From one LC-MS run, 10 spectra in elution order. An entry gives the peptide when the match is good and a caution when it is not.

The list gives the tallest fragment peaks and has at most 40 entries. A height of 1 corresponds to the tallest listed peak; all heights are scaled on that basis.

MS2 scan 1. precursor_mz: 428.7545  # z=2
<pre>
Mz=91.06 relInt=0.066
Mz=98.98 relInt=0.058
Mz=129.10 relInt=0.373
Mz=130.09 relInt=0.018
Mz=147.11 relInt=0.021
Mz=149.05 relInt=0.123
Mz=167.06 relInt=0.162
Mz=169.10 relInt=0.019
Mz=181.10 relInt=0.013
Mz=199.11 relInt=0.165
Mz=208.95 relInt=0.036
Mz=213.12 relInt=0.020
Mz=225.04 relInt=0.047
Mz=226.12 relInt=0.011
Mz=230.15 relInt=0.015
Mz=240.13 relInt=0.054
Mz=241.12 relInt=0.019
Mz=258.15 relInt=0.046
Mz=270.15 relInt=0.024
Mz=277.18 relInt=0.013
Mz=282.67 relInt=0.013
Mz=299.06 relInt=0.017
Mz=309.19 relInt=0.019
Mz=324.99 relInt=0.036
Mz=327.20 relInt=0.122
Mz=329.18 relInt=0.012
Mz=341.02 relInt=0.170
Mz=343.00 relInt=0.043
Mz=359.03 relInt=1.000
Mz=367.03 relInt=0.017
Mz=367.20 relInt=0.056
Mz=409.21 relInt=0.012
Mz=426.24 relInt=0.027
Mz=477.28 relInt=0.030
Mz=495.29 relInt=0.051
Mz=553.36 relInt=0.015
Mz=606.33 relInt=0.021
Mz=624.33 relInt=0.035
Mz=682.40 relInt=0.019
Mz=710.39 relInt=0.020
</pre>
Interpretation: RKPQAEK
Assignment confidence: low
Peaks accounted for: 129.10 is y1-H2O, 258.15 is y2-H2O, 147.11 is y1, 710.39 is b6, 682.40 is y6-H2O, 130.09 is y1-NH3, 282.67 is b5-NH3++, 329.18 is y3-H2O

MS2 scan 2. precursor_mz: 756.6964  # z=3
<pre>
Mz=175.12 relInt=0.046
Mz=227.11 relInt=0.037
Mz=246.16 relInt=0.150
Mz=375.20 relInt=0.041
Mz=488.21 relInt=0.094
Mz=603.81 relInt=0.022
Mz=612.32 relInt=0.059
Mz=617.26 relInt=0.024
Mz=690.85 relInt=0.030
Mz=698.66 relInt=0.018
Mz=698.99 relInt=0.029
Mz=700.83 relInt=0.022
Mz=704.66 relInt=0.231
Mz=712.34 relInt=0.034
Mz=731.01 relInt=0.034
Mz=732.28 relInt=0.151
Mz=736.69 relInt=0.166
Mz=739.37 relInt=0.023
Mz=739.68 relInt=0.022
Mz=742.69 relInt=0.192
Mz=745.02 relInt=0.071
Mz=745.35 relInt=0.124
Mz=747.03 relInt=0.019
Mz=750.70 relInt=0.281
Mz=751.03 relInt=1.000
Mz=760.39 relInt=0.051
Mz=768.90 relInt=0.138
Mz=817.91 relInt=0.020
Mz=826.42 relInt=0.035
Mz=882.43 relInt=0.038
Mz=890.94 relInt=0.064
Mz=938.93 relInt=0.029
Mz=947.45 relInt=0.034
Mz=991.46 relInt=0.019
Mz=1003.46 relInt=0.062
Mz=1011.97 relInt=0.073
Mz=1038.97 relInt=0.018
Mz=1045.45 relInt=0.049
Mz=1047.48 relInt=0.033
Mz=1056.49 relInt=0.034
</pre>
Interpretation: SREDEDALEQARRAHEEAR
Assignment confidence: high
Chemical formula: C89H146N34O36; Protein: Bromodomain-containing protein 4 (BRD4, O60885); Organism: Homo sapiens
Peaks accounted for: 751.03 is parent-NH3+++, 750.70 is parent-H2O+++, 732.28 is b6, 246.16 is y2, 768.90 is y13++, 488.21 is b4, 1011.97 is b17++, 890.94 is y15++, 1003.46 is b17-NH3++, 612.32 is y10++, 760.39 is y13-NH3++, 1045.45 is b9, 175.12 is y1, 375.20 is y3, 882.43 is y15-NH3++, 227.11 is b2-NH3, 826.42 is y14++, 712.34 is y6, 947.45 is b16++, 1047.48 is b18++, 938.93 is b16-NH3++, 617.26 is b5, 700.83 is b12++, 603.81 is y10-NH3++, 817.91 is y14-NH3++, 1038.97 is b18-NH3++

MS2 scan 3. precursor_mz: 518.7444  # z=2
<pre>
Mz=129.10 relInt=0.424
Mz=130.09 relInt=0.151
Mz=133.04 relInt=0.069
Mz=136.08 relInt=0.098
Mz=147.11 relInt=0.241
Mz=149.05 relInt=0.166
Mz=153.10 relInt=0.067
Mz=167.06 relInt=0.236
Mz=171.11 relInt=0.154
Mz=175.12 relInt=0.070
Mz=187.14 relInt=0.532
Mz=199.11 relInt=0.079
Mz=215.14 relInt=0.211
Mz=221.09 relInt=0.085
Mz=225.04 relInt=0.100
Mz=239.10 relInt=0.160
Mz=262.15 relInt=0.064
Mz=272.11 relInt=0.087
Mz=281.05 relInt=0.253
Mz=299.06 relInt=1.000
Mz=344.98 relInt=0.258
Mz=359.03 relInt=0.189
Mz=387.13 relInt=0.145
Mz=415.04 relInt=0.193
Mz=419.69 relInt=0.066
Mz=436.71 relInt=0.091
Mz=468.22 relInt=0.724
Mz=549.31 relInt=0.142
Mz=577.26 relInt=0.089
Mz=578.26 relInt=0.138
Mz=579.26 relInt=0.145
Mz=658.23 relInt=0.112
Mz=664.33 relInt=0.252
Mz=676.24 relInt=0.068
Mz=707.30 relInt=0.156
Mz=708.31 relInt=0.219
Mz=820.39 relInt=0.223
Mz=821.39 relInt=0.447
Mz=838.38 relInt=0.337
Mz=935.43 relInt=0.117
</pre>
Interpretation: QPM(ox)DMGTIK
Assignment confidence: fairly high
Chemical formula: C42H73N11O15S2; Protein: Bromodomain-containing protein 2 (BRD2, P25440); Organism: Homo sapiens
Peaks accounted for: 129.10 is y1-H2O, 664.33 is y6, 147.11 is y1, 130.09 is y1-NH3, 549.31 is y5, 658.23 is b6-H2O, 676.24 is b6

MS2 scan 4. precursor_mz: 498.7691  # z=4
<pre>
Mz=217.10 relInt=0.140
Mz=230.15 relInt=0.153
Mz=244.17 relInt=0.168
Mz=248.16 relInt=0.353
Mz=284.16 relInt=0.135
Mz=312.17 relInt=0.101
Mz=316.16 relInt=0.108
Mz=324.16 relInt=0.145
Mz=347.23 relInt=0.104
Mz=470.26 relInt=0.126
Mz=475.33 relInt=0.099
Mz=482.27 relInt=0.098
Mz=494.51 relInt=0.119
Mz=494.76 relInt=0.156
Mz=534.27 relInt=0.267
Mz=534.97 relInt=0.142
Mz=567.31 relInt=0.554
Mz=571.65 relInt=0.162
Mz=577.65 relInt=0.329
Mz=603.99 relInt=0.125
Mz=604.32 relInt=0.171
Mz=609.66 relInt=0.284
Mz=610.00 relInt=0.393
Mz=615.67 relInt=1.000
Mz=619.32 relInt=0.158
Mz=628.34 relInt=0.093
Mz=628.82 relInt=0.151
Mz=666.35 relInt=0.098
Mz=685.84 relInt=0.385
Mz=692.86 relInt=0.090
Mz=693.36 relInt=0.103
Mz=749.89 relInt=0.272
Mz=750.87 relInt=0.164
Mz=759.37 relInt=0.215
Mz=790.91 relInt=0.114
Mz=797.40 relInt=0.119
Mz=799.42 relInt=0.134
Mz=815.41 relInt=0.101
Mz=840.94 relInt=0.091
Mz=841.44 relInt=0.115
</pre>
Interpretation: FNEGERVRTELADKVTK
Assignment confidence: fairly high
Chemical formula: C85H142N26O29; Protein: Myosin-9 (MYH9, P35579); Organism: Homo sapiens
Peaks accounted for: 615.67 is y16+++, 248.16 is y2, 577.65 is y15+++, 759.37 is b13++, 494.76 is parent-NH3++++ isotope, 230.15 is y2-H2O, 494.51 is parent-NH3++++, 347.23 is y3, 475.33 is y4, 666.35 is b11++

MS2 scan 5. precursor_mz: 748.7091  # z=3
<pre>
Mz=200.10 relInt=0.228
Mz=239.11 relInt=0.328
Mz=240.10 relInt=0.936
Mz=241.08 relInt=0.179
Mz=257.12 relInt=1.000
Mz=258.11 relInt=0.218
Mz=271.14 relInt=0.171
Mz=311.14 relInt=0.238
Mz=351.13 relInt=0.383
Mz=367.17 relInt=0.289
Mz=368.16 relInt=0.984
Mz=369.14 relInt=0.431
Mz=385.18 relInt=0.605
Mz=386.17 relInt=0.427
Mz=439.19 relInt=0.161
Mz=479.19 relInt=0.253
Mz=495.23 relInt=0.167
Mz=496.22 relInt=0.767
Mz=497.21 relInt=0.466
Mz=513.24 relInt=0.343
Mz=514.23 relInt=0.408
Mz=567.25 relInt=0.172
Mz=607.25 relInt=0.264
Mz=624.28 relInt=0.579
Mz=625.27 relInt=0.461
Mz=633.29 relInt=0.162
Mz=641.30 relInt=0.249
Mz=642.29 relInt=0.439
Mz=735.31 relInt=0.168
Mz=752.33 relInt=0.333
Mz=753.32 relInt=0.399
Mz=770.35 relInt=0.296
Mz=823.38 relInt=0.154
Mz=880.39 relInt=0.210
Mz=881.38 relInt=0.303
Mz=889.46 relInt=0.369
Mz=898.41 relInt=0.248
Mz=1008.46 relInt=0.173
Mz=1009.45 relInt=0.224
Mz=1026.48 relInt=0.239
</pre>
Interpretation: NM(ox)GSWASLVQKHPTTPSSTAK
Assignment confidence: low
Peaks accounted for: 889.46 is y9

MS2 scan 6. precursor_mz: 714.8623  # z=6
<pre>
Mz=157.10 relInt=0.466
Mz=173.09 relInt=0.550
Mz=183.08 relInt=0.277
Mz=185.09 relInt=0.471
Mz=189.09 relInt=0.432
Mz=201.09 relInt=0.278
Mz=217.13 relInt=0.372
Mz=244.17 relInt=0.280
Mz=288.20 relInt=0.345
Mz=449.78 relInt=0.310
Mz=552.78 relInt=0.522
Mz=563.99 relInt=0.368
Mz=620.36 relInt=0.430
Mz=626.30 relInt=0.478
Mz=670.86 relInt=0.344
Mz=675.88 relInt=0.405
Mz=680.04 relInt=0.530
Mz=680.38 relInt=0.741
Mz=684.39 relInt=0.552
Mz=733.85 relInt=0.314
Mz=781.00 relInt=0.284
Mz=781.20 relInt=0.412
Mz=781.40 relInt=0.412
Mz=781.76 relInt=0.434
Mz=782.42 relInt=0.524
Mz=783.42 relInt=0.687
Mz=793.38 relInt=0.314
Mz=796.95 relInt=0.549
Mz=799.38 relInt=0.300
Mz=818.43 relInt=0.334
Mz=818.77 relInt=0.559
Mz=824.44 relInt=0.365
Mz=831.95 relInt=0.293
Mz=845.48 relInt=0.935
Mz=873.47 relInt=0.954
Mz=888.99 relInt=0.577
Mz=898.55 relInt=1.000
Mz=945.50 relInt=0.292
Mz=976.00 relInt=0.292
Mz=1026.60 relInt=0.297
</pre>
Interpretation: EAPSPLM(ox)IHSPQM(ox)SQFQSLTHQSPPQQNVQPKKQELR
Assignment confidence: fairly high
Chemical formula: C184H295N55O59S2; Protein: Bromodomain-containing protein 4 (BRD4, O60885); Organism: Homo sapiens
Peaks accounted for: 898.55 is y7, 873.47 is y22+++, 845.48 is y14++, 888.99 is y15++, 684.39 is y11++, 173.09 is a2, 796.95 is y13++, 185.09 is internal PS, 157.10 is internal PS-CO, 781.76 is y20+++, 620.36 is y10++, 675.88 is y11-NH3++, 563.99 is y14+++, 824.44 is y21+++, 288.20 is y2, 449.78 is y7++, 1026.60 is y8, 201.09 is b2, 183.08 is b2-H2O

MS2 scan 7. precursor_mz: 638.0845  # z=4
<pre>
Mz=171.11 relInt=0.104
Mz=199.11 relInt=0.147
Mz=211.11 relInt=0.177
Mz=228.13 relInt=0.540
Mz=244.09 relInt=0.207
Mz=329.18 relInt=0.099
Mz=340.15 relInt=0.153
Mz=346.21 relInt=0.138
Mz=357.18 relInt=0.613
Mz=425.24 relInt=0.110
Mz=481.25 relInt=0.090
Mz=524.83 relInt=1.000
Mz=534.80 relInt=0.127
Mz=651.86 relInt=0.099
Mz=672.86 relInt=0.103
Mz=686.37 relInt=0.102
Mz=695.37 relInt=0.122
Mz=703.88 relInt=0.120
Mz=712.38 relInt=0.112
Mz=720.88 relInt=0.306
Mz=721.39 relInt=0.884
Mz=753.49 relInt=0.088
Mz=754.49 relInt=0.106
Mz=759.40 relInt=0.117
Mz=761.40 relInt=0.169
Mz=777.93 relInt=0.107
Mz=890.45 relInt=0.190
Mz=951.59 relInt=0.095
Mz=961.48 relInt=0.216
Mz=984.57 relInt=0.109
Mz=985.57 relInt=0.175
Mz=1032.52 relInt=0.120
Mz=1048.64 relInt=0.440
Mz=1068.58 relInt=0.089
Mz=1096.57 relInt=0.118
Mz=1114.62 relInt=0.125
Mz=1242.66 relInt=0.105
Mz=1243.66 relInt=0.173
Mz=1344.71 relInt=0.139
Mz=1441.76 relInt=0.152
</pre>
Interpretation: KLLEDRLAEFSSQAAEEEEKVK
Assignment confidence: fairly high
Chemical formula: C110H181N29O40; Protein: Myosin-14 (MYH14, Q7Z406); Organism: Homo sapiens
Peaks accounted for: 961.48 is y8, 890.45 is y7, 761.40 is y6, 534.80 is b9++, 695.37 is b12++, 1032.52 is y9, 759.40 is b13++, 686.37 is b12-H2O++, 651.86 is b11++, 481.25 is y8++

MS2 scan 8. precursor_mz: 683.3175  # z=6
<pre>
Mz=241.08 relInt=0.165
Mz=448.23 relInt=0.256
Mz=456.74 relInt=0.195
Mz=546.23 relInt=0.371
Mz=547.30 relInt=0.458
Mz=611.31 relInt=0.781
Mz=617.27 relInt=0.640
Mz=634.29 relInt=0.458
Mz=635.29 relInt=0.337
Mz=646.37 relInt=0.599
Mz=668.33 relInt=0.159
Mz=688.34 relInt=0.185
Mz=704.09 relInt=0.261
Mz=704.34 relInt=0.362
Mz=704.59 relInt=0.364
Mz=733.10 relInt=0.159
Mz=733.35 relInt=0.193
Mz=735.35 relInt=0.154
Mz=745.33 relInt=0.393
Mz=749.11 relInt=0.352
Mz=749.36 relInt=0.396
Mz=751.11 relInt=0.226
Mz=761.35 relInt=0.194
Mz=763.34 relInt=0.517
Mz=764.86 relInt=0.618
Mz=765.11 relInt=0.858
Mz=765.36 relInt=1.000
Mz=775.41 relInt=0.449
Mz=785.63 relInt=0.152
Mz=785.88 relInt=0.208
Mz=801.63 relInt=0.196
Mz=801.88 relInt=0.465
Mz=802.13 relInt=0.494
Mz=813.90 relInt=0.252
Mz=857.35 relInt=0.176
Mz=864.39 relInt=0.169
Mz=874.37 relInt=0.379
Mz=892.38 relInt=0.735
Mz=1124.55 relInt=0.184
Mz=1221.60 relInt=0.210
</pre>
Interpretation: EYRDAQEFGADVRLM(ox)FSNC(cam)YKYNPPDHEVVAMAR
Assignment confidence: fairly high
Chemical formula: C178H264N50O56S3; Protein: Bromodomain-containing protein 4 (BRD4, O60885); Organism: Homo sapiens
Peaks accounted for: 611.31 is y11++, 892.38 is b7, 617.27 is b5-H2O, 646.37 is y6, 763.34 is b6, 547.30 is y5, 775.41 is y7, 745.33 is b6-H2O, 874.37 is b7-H2O, 546.23 is b4-H2O, 448.23 is y4, 813.90 is y14++, 1221.60 is y11, 456.74 is y8++, 1124.55 is y10, 864.39 is a7, 668.33 is y12++

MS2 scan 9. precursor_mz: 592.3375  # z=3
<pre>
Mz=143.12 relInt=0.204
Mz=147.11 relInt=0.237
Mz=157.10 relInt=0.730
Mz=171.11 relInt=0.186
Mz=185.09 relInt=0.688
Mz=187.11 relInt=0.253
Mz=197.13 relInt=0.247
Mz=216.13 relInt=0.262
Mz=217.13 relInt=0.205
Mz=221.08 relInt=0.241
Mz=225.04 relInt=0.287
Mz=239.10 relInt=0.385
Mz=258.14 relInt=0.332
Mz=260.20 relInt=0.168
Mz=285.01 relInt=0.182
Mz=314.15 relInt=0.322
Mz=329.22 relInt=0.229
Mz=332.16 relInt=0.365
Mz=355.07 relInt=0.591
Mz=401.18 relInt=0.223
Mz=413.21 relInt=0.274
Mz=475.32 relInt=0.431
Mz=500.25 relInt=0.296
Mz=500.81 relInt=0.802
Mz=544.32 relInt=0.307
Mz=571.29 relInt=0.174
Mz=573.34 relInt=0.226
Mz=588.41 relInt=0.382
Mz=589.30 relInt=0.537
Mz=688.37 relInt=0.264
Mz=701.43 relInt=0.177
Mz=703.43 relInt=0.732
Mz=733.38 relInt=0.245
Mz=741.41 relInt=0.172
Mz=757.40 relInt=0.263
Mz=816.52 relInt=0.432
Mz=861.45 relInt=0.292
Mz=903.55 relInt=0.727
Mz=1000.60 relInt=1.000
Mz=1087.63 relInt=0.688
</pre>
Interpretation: SPFSVAVSPSLDLSKIK
Assignment confidence: high
Chemical formula: C81H135N19O25; Protein: Filamin-A (FLNA, P21333); Organism: Homo sapiens
Peaks accounted for: 1000.60 is y9, 500.81 is y9++, 703.43 is y6, 157.10 is a2, 903.55 is y8, 1087.63 is y10, 185.09 is b2, 589.30 is b6, 816.52 is y7, 475.32 is y4, 588.41 is y5, 332.16 is b3, 258.14 is internal SVA, 314.15 is b3-H2O, 544.32 is y10++, 500.25 is b5-H2O, 688.37 is b7, 757.40 is b8-H2O, 216.13 is internal SK, 187.11 is internal SV, 147.11 is y1, 329.22 is internal LSK, 401.18 is b4-H2O, 143.12 is internal VA-CO, 171.11 is internal VA, 571.29 is b6-H2O, 260.20 is y2

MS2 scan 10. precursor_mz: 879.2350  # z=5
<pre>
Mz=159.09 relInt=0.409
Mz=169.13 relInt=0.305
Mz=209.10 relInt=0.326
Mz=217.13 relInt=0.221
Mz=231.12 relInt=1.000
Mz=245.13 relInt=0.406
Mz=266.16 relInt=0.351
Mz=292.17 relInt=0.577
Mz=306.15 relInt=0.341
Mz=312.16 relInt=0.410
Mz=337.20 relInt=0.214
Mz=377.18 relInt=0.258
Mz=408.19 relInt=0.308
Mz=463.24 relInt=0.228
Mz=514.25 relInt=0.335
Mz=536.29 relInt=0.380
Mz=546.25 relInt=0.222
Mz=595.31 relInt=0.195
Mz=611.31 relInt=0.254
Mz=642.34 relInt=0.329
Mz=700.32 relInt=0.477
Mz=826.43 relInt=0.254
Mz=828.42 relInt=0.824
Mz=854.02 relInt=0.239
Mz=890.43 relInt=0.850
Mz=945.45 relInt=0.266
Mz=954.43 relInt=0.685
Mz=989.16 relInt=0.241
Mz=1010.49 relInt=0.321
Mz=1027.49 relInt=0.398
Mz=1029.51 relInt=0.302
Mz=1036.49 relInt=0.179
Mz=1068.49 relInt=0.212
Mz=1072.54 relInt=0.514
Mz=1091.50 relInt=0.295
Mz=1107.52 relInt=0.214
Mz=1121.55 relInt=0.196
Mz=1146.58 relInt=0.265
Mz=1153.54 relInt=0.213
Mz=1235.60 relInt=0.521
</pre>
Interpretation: KHAAYAWPFYKPVDVEALGLHDYC(cam)DIIKHPM(ox)DM(ox)STIK
Assignment confidence: fairly high
Chemical formula: C201H299N49O56S3; Protein: Bromodomain-containing protein 4 (BRD4, O60885); Organism: Homo sapiens
Peaks accounted for: 890.43 is y8-CH4SO, 828.42 is b7, 954.43 is y8, 1235.60 is b10, 1072.54 is b9, 312.16 is internal PVD, 159.09 is imm. W, 1027.49 is y9-CH4SO, 536.29 is internal PFYK, 266.16 is b2, 306.15 is internal AAY, 642.34 is b6, 1010.49 is y26+++, 408.19 is internal PFY, 1091.50 is y9, 377.18 is internal AAYA, 611.31 is internal PVDVEA, 463.24 is b8++, 546.25 is y9++, 337.20 is b3, 1153.54 is y19++, 1068.49 is y17++, 595.31 is y5, 1036.49 is y17-CH4SO++

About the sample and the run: This sample is of Homo sapiens origin. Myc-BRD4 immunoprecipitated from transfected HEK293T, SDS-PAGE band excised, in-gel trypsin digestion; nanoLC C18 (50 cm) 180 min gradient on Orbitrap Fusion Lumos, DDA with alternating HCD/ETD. Sample conditions: strain: HEK293T; material: Myc-BRD4 immunoprecipitate gel band; genotype: overexpression of Myc-BRD4. enzyme=trypsin. Spectra were acquired by HCD fragmentation; the instrument was Orbitrap Fusion Lumos.